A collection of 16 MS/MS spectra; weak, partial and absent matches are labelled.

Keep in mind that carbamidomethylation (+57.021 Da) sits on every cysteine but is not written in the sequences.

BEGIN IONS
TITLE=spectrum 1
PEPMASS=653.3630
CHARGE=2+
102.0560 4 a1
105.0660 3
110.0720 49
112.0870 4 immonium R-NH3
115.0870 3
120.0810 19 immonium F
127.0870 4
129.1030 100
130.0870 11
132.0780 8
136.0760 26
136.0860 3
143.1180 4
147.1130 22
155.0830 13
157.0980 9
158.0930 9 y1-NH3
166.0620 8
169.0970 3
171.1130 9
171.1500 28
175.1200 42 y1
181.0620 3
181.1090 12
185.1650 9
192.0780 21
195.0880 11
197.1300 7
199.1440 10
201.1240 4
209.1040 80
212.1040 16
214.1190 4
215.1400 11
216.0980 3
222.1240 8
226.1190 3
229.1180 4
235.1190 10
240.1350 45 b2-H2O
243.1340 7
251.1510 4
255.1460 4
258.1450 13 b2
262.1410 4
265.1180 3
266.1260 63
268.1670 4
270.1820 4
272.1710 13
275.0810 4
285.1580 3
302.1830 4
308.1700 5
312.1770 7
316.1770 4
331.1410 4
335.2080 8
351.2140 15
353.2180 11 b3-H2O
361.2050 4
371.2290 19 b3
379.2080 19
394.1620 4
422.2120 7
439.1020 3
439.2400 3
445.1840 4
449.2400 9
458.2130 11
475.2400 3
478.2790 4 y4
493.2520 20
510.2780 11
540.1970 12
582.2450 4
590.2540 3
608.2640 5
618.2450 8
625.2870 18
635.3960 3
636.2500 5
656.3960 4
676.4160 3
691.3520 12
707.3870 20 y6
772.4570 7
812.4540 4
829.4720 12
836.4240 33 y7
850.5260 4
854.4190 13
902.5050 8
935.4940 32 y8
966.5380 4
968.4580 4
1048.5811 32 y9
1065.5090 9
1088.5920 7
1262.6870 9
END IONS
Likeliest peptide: EKLVETQGFVR [0.99]

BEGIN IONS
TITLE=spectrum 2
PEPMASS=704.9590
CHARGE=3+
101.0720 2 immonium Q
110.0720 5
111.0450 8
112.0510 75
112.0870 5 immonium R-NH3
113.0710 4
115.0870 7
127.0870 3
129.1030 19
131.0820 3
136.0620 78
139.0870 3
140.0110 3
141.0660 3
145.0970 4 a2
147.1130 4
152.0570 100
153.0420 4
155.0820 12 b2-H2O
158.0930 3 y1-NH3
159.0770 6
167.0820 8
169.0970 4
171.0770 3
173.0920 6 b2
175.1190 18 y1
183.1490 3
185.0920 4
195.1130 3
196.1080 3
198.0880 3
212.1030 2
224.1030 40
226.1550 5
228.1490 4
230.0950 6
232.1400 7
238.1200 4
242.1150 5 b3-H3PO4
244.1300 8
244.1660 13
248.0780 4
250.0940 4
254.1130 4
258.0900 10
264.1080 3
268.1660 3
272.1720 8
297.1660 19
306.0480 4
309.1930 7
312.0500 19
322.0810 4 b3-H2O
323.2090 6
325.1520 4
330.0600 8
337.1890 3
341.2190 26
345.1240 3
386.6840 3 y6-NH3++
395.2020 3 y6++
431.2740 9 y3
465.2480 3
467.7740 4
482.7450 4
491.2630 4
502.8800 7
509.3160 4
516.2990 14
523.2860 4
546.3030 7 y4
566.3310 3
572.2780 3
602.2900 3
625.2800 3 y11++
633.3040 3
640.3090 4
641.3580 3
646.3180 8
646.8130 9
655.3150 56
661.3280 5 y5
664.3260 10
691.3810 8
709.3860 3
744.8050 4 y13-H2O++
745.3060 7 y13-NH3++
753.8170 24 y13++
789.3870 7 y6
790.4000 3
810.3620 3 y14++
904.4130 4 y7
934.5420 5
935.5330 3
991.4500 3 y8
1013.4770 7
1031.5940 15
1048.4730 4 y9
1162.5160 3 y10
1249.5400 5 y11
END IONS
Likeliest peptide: ATS[Phospho]PGLPCSNGSDQDDQKR [0.95]

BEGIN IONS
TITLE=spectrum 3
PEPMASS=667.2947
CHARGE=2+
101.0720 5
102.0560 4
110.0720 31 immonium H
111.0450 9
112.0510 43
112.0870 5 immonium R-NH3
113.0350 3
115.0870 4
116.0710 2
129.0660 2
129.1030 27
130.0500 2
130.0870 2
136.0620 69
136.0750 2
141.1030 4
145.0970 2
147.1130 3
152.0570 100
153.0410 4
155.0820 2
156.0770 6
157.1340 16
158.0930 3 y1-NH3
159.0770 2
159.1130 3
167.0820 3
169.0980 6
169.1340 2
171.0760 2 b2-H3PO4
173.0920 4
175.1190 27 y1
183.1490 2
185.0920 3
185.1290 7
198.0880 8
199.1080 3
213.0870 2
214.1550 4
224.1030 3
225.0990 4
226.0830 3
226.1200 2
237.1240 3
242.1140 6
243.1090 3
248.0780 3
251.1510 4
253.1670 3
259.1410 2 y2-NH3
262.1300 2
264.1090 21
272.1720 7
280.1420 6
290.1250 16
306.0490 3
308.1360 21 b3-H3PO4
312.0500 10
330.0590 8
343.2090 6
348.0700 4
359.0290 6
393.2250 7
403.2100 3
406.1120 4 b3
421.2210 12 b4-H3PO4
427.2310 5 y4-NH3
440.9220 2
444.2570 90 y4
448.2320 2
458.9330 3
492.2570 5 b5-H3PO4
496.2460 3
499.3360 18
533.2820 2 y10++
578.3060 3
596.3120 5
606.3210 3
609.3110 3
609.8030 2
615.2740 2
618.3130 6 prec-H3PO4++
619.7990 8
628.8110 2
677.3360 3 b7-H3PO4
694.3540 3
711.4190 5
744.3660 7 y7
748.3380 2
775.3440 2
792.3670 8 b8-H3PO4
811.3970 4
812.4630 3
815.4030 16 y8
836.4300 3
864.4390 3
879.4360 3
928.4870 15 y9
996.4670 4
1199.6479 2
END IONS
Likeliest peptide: S[Phospho]THLANADPATR [0.80]; else ST[Phospho]HLANADPATR [0.10]

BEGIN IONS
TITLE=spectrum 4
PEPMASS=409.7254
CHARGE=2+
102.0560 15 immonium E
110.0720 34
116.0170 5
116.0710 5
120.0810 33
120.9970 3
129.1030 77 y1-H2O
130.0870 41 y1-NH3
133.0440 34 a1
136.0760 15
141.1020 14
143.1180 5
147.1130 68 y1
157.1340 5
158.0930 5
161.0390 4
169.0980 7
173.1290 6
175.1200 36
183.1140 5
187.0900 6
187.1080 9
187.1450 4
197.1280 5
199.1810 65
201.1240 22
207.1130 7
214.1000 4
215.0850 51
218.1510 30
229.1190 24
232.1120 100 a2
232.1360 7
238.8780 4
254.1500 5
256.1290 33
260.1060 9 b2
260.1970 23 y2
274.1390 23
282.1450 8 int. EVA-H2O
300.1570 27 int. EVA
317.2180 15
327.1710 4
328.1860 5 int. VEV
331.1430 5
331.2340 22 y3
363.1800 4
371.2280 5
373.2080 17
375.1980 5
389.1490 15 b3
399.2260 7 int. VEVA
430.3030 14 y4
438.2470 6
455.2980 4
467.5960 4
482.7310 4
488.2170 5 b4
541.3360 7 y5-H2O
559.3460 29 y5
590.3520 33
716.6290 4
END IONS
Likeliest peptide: CVEVAIK [0.99]

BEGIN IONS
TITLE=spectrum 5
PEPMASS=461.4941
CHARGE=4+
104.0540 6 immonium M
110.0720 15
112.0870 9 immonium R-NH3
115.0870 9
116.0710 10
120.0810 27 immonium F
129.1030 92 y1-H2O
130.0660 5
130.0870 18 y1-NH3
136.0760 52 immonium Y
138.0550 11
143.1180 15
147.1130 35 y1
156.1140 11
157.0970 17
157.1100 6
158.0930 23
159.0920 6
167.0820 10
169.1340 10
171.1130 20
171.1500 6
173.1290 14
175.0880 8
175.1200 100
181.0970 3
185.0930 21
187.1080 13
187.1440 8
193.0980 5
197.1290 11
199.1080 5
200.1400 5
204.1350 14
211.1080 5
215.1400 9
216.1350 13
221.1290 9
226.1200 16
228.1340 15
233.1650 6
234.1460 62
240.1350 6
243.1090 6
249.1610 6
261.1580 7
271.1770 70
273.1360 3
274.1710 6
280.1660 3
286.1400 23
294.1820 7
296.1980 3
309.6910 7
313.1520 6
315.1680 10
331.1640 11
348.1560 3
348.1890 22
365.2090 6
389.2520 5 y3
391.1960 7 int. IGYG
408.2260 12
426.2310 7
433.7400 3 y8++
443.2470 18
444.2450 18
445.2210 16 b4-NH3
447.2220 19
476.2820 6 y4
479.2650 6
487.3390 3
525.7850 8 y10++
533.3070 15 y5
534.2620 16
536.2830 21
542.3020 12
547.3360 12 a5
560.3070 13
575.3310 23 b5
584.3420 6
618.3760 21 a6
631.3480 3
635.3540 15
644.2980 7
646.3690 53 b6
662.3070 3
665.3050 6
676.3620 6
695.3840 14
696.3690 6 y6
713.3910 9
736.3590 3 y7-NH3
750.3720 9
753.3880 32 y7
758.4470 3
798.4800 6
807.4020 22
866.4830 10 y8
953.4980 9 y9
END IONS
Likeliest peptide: FRGTLAM[Oxidation]PSIGYGSNKK [0.99]

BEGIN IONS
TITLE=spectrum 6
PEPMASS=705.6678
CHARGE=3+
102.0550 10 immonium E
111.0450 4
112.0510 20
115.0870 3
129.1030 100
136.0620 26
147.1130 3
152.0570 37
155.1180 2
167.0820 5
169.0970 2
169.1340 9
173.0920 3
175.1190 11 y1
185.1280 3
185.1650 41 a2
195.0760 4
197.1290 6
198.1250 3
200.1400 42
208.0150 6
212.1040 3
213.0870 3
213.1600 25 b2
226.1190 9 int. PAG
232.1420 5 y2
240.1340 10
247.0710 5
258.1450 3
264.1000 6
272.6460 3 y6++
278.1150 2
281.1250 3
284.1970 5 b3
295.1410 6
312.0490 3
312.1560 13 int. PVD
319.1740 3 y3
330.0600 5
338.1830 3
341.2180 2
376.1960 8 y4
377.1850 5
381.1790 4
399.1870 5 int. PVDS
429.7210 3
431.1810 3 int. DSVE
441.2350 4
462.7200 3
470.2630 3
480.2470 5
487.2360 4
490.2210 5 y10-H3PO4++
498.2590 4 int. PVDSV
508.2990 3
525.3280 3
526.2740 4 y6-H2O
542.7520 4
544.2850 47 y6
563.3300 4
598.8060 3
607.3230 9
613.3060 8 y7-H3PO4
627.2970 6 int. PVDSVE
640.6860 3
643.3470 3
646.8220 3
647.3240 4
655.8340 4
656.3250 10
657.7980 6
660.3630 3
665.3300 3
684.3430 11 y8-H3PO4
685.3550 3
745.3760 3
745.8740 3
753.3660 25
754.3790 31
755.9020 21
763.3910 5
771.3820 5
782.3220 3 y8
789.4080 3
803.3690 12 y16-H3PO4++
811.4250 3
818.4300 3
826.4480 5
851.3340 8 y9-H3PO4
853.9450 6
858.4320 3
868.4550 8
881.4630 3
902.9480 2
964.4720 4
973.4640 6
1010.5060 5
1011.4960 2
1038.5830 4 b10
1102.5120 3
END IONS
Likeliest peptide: VIAKPVDSVEKS[Phospho]AS[Phospho]PAGSGR [0.99]

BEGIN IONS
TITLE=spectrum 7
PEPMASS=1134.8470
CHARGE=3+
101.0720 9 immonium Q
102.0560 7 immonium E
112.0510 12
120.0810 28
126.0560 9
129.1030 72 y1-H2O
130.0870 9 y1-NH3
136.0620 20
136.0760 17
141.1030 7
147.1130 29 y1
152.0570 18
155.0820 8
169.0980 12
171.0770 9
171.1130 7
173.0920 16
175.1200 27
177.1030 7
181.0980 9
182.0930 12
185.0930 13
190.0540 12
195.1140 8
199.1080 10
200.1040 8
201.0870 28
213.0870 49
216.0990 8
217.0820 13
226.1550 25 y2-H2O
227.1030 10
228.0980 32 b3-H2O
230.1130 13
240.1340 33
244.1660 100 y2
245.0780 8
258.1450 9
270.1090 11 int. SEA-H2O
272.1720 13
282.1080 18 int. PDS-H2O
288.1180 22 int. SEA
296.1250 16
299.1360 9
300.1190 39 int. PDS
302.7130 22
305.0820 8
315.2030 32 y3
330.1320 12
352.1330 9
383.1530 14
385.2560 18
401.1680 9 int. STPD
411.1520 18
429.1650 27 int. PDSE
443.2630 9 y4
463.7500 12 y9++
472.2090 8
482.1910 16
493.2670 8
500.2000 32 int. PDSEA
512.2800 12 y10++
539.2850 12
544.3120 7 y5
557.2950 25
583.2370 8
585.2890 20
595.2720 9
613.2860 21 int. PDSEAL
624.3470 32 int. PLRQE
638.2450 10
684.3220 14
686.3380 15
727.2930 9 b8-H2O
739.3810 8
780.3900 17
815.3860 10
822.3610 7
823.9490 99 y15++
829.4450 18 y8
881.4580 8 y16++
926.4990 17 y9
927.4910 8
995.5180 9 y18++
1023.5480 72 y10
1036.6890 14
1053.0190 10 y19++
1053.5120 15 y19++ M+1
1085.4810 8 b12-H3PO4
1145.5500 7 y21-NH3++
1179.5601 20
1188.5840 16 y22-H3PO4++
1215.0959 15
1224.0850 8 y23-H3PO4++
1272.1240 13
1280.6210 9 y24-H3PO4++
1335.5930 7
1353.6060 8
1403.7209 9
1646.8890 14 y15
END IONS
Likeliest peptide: GSTPDSEALAS[Phospho]SDDEVDPLRQEPPPTSTQAPK [0.55]; else GSTPDSEALASS[Phospho]DDEVDPLRQEPPPTSTQAPK [0.40]

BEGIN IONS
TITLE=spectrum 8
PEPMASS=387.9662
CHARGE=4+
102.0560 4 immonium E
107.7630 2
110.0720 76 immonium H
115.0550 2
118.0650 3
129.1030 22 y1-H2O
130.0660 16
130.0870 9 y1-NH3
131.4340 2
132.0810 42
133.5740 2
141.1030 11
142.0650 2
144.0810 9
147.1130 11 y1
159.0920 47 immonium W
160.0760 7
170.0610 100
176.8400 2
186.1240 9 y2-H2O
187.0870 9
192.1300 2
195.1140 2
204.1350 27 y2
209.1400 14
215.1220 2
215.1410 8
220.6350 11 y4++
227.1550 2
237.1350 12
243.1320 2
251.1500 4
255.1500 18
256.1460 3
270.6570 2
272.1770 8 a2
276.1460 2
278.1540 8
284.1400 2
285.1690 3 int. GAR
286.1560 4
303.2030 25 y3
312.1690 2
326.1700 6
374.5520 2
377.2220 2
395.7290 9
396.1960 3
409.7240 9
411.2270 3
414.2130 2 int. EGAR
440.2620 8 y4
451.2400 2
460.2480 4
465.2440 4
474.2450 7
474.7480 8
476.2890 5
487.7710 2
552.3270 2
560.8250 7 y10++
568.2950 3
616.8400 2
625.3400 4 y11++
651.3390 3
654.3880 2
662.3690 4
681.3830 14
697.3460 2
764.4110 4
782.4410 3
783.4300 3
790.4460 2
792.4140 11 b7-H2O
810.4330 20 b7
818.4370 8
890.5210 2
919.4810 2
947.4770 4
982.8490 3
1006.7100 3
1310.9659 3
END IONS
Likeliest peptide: WIEGARPWLHVGK [0.99]

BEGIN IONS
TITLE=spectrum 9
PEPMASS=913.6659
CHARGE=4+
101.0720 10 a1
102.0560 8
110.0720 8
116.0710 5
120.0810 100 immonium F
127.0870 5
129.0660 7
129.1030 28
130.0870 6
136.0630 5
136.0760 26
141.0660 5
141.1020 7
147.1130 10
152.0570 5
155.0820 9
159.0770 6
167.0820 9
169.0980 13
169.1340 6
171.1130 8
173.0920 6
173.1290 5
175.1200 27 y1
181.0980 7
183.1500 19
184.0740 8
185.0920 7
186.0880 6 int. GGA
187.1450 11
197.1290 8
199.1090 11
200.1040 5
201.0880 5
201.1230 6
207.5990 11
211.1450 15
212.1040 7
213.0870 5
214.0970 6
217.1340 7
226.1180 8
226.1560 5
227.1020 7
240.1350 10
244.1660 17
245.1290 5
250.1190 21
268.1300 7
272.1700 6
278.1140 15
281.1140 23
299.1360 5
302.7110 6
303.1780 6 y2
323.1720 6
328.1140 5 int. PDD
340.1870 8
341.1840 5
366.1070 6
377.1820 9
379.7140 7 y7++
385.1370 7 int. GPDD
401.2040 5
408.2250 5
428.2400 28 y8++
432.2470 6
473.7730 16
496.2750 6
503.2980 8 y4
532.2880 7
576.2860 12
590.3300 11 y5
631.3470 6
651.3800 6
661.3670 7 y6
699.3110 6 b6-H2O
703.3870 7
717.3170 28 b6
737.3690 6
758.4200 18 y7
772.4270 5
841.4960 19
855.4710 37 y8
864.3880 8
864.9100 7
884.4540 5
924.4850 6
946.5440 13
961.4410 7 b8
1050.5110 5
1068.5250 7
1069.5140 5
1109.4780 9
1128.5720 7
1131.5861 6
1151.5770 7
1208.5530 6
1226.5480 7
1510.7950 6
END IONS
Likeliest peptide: QRTDTDPFGPDDSLTGSAILGGAQDNS[Phospho]PPASSLQR [0.60]; else QRTDTDPFGPDDS[Phospho]LTGSAILGGAQDNSPPASSLQR [0.15]; else QRTDTDPFGPDDSLTGS[Phospho]AILGGAQDNSPPASSLQR [0.10]; else QRTDTDPFGPDDSLT[Phospho]GSAILGGAQDNSPPASSLQR [0.05]

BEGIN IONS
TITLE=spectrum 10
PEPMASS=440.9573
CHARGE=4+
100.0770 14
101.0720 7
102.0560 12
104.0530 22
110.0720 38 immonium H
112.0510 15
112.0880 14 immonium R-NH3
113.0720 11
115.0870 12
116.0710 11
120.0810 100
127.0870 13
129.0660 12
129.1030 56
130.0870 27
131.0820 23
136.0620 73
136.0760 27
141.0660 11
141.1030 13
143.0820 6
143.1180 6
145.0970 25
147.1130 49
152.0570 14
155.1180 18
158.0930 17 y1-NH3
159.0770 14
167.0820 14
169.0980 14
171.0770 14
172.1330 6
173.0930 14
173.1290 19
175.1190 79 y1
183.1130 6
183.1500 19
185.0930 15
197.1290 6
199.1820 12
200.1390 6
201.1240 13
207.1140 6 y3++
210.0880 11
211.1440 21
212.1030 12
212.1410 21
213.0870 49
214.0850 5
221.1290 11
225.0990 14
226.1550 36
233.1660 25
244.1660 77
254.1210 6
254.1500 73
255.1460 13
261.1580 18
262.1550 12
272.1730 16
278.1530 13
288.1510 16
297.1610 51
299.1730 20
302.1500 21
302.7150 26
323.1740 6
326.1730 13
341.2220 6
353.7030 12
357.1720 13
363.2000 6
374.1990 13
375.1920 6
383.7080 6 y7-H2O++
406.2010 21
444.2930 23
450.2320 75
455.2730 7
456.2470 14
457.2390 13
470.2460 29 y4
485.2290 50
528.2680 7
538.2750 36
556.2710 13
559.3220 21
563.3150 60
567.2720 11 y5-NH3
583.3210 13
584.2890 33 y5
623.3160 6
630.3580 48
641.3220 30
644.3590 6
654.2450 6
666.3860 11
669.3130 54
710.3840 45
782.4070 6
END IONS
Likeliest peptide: TNSHS[Phospho]LLSGSLNGTHR [0.45]; else TNS[Phospho]HSLLSGSLNGTHR [0.20]; else TNSHSLLS[Phospho]GSLNGTHR [0.15]; else TNSHSLLSGS[Phospho]LNGTHR [0.05]

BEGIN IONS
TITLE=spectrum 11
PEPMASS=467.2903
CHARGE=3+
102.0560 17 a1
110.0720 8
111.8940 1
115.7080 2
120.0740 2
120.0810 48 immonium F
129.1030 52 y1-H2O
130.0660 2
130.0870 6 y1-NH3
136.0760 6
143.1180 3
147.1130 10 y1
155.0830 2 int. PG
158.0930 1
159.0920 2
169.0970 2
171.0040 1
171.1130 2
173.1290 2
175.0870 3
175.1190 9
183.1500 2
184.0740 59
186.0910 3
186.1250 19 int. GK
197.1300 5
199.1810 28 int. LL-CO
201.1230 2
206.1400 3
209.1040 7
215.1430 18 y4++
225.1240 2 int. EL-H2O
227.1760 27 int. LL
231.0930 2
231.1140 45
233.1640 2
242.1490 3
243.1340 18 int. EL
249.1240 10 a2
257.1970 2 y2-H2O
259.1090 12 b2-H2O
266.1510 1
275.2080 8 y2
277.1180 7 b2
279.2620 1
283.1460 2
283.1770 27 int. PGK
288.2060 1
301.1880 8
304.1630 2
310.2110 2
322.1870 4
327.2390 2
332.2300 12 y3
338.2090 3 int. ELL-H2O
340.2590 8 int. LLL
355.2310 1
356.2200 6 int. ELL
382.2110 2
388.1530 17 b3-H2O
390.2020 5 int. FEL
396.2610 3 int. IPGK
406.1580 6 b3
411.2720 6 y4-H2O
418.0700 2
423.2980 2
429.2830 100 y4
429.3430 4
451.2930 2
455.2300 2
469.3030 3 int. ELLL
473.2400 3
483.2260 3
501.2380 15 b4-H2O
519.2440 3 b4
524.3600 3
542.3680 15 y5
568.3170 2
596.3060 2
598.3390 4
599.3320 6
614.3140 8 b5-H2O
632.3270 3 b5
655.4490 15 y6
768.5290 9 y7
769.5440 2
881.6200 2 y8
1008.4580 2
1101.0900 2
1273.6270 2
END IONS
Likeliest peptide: EFELLLLIPGKK [0.99]

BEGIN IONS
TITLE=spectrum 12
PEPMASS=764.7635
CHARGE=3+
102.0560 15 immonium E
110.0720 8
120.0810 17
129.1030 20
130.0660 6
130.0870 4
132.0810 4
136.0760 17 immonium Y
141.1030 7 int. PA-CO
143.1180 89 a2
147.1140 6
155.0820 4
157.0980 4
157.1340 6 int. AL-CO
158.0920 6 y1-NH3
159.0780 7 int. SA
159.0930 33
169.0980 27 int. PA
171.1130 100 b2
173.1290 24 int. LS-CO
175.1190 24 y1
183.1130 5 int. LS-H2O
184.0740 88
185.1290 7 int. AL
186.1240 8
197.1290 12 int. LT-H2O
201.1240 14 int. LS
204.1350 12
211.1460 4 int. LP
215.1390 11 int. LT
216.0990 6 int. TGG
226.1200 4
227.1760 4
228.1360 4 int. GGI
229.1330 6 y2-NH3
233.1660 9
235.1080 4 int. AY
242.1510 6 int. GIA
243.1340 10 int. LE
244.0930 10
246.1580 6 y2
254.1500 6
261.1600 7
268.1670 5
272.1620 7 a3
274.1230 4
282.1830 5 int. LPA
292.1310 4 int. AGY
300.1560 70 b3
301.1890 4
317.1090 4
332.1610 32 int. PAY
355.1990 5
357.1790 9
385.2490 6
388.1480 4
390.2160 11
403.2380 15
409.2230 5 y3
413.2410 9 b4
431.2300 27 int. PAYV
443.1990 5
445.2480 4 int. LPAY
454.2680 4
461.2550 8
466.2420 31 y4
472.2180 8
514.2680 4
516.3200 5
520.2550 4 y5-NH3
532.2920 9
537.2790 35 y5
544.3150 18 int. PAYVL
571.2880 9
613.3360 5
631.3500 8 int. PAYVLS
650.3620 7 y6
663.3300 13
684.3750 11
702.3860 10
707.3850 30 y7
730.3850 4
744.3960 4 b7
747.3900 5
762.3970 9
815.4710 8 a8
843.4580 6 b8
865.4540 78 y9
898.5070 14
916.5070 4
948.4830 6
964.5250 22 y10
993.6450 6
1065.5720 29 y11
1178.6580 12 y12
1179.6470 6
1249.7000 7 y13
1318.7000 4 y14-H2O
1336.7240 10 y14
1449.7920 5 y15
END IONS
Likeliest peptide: GLELPAYVLSALTVTGGIAGYAR [0.90]

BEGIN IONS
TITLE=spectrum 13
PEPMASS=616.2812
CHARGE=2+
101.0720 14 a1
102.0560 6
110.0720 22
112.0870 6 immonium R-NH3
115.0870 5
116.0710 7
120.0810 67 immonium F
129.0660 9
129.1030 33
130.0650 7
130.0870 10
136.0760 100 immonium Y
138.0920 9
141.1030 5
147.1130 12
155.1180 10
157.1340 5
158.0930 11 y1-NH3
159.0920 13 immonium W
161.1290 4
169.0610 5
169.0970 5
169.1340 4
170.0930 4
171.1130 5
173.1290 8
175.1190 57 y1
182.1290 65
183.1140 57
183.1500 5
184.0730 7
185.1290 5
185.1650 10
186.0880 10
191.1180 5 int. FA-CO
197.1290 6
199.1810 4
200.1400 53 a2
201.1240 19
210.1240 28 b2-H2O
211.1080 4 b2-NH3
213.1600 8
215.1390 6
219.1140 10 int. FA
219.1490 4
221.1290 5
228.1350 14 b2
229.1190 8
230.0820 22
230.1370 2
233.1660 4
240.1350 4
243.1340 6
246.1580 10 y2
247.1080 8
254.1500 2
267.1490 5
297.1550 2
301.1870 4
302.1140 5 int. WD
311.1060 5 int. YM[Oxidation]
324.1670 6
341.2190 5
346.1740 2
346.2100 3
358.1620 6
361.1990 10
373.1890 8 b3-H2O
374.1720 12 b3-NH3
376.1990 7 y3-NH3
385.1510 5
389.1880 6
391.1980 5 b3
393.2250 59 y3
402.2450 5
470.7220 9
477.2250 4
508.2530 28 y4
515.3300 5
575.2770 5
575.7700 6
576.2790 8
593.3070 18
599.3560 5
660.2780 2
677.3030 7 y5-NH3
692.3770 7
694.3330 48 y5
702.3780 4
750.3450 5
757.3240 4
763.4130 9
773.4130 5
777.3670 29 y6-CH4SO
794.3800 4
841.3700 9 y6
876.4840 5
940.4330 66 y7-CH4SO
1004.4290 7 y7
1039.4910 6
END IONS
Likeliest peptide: QVYM[Oxidation]WDFAR [0.99]

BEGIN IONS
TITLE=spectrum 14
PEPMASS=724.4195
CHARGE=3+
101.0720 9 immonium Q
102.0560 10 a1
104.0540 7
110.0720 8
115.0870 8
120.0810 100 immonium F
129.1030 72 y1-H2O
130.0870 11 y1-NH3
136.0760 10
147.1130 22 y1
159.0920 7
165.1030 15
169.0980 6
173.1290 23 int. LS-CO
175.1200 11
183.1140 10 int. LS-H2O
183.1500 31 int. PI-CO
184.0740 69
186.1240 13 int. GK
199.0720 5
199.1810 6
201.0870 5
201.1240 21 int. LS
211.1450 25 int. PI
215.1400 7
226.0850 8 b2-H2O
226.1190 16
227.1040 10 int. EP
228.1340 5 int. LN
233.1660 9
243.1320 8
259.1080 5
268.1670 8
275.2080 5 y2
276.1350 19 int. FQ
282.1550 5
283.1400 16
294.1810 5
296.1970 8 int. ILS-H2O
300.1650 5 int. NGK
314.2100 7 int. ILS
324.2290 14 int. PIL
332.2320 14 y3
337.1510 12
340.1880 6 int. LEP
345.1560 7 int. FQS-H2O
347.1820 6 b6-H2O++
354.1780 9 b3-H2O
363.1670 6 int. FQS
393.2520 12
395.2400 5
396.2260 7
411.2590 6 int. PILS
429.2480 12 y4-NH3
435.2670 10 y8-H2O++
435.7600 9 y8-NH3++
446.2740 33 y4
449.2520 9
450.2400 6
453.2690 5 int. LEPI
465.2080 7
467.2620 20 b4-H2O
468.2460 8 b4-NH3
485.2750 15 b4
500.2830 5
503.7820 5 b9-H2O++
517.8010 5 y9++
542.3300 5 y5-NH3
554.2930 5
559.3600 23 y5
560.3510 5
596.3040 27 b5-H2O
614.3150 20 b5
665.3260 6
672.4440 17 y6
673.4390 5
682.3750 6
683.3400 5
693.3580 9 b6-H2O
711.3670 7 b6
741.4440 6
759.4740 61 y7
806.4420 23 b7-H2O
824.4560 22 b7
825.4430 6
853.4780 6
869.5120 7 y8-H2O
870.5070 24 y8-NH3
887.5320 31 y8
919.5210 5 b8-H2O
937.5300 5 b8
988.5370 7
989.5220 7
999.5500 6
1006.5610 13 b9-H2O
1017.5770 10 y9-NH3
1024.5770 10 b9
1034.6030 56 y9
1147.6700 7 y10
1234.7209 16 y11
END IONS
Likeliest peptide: ENKLEPILSIFQSLLNGKK [0.99]

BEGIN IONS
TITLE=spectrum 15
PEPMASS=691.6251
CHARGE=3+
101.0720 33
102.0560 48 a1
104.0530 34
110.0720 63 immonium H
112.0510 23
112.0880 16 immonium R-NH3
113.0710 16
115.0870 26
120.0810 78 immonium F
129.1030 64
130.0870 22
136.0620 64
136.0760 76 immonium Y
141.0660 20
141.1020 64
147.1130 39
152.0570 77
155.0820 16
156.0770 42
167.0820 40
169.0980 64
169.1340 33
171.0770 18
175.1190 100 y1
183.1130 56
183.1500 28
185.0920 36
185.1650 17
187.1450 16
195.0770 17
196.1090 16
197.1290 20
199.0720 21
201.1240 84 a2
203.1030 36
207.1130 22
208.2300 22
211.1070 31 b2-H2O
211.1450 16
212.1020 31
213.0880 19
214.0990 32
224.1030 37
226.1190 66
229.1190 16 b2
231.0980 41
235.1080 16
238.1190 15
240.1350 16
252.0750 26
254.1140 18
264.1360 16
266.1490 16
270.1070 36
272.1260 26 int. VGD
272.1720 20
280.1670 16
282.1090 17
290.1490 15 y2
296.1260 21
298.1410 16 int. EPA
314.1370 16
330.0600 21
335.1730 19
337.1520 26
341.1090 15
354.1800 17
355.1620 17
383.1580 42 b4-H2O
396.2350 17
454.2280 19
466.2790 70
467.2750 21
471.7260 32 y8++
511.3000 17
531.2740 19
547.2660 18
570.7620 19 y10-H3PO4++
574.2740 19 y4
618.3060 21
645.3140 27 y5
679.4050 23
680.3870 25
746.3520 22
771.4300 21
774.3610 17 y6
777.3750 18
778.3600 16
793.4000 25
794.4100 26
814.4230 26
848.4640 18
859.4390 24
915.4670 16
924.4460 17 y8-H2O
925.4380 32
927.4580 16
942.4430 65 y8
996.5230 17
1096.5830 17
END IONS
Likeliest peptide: EVGDVYATS[Phospho]EPAEAFHDR [0.65]; else EVGDVY[Phospho]ATSEPAEAFHDR [0.15]; else EVGDVYAT[Phospho]SEPAEAFHDR [0.10]

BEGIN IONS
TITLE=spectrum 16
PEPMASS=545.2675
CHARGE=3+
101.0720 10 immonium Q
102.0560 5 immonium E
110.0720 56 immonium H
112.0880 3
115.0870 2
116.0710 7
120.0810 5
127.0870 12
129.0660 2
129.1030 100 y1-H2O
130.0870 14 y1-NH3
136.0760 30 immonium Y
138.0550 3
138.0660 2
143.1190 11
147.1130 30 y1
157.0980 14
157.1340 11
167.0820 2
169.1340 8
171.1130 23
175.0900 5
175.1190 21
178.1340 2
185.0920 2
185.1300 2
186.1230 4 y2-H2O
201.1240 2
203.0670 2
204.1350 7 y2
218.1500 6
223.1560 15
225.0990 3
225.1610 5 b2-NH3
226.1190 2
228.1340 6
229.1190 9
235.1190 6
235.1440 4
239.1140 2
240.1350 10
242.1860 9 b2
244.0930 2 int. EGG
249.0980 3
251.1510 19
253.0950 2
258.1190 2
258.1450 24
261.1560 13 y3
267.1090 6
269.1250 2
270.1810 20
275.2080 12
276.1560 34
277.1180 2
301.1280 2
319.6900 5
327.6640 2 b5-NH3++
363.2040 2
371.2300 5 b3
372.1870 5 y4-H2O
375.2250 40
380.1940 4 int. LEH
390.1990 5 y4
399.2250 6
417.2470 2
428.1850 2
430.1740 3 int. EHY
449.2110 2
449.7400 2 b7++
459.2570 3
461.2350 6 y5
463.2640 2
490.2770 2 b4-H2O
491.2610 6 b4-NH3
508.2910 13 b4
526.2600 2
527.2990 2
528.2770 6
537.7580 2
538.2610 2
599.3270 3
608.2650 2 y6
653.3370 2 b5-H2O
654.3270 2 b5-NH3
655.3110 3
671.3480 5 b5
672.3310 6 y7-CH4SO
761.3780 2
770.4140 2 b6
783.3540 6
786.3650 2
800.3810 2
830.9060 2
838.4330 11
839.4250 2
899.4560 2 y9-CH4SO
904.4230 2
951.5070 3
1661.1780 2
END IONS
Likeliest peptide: KLEHYVQQM[Oxidation]AEGGK [0.90]

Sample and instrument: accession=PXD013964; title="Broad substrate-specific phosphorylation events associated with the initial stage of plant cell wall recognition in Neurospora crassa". This sample is of Neurospora crassa origin. Mycelia lysed, reduced, alkylated, trypsin digested, C18 desalted; 200 µg peptides enriched for phosphopeptides by Fe3+-NTA IMAC; label-free LC-MS/MS on Q Exactive (HF) for global and phospho-proteome. The digesting enzyme was trypsin.